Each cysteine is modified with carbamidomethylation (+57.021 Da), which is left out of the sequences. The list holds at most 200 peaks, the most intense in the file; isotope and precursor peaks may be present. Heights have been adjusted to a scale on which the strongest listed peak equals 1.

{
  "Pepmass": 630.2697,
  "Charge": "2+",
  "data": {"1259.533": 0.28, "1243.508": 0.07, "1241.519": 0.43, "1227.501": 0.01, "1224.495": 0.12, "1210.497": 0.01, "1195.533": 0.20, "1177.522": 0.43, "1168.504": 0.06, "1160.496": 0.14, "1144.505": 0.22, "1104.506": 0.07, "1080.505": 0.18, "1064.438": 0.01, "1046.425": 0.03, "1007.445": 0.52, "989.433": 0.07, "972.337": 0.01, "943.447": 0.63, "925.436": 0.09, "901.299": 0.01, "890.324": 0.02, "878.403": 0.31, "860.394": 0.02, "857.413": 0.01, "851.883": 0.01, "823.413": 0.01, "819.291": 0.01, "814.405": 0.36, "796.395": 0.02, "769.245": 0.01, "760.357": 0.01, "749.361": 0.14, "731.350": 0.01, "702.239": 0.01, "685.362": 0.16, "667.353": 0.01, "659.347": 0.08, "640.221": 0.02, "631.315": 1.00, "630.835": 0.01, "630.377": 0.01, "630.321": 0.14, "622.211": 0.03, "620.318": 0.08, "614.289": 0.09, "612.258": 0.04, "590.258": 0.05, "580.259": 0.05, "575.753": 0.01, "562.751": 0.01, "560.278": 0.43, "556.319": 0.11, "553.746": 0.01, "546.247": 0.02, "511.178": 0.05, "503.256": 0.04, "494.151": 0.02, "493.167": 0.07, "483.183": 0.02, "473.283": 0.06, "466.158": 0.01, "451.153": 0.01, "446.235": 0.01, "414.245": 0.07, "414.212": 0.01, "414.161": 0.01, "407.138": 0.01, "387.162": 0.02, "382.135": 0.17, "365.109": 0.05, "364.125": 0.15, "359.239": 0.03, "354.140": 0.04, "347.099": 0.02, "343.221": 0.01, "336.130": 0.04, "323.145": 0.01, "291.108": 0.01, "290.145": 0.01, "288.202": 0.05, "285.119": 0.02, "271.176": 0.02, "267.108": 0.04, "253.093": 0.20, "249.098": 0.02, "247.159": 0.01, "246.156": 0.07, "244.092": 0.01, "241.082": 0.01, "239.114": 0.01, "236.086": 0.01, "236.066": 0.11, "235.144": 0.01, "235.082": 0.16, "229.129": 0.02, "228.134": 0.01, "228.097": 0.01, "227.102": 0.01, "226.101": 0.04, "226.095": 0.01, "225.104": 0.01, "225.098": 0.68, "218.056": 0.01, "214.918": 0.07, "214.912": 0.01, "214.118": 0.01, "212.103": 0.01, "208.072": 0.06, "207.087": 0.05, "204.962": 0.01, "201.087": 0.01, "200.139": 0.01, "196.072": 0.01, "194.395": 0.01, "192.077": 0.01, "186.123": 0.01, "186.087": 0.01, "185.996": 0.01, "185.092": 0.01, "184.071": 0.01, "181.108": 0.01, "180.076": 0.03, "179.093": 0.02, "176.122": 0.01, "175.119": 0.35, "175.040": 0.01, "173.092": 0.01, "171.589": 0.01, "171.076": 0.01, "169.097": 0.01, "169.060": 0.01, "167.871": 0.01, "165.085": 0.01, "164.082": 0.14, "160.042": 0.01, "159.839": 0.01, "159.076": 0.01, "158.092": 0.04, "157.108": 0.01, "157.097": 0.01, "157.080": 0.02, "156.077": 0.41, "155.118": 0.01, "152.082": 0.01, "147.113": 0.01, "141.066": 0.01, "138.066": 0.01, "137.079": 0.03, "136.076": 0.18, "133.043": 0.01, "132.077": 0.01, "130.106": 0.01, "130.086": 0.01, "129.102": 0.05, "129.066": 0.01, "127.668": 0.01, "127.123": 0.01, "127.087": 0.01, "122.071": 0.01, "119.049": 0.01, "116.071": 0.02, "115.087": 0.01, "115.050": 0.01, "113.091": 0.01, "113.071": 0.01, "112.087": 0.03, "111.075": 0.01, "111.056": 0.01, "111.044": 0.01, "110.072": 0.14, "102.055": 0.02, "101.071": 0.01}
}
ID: N[Deamidated]HEEEM[Oxidation]NALR
Assignment confidence: almost certain
Chemical formula: C49H78N16O21S; Theoretical neutral mass: 1258.5248 Da; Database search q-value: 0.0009; Measured neutral mass: 1258.525 Da; Order not shown by the fragments: none
Peaks accounted for:
- E immonium, 102.055
- H immonium, 110.072
- H immonium+i, 111.075
- R-NH3 immonium, 112.087
- R-NH3 immonium+i, 113.091
- y1-H2O, 157.108
- y1-NH3, 158.092
- y1, 175.119
- y1+i, 176.122
- a2, 225.098
- a2+i, 226.101
- a2+2i, 227.102
- b2-H2O, 235.082
- b2-NH3, 236.066
- b2-H2O+i, 236.086
- b2, 253.093
- y2-NH3, 271.176
- y2, 288.202
- a3, 354.140
- y3, 359.239
- b3-H2O, 364.125
- b3-NH3, 365.109
- b3, 382.135
- b7²⁺, 451.153
- y4, 473.283
- a4, 483.183
- b4-H2O, 493.167
- b4-NH3, 494.151
- b4, 511.178
- y5-CH4SO, 556.319
- y5, 620.318
- b5-H2O, 622.211
- b5, 640.221
- y6-CH4SO, 685.362
- y6-H2O, 731.350
- y6, 749.361
- b6-H2O, 769.245
- y7-CH4SO, 814.405
- y7-H2O, 860.394
- y7, 878.403
- b7, 901.299
- y8-CH4SO, 943.447
- b8, 972.337
- y8-H2O, 989.433
- y8, 1007.445
- y9-CH4SO, 1080.505
- y9, 1144.505
- parent, 1259.533

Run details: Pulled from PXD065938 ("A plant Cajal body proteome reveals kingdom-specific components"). Sampled organism(s): Nicotiana benthamiana. Sample details: material: leaf; extract: streptavidin-enriched biotinylated proteins; treatment: biotin labelling; method: Q Exactive HF, top7; pooled peak list. Protease: trypsin. Fragment m/z values are singly charged equivalents where a charge could be assigned, and as recorded otherwise.